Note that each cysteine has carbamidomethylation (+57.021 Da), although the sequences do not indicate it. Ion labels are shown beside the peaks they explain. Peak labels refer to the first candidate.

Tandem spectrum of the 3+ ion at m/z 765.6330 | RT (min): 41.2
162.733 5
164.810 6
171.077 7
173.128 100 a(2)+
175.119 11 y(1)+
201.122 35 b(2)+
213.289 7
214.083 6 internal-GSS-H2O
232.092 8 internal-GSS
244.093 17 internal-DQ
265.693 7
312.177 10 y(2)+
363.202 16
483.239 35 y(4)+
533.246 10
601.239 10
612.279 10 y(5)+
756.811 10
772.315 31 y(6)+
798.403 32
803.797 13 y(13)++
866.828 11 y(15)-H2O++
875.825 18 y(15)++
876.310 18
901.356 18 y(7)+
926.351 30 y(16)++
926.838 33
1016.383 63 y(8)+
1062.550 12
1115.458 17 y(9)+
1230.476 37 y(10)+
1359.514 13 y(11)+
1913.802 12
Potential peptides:
  SLDQTGSSCEDVDECEGNHR, confident, 99%
Mods: only the fixed ones
Formula: C86H135N29O41S2
Theoretical neutral mass: 2293.8812 Da
Protein: Fibrillin-1 (FBN1, P35555)
Observed mass: 2293.877 Da

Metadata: The biological source of the sample is Homo sapiens. Sample details: material: omental adipose tissue; method: label-free, Q Exactive. Acquired with HCD fragmentation.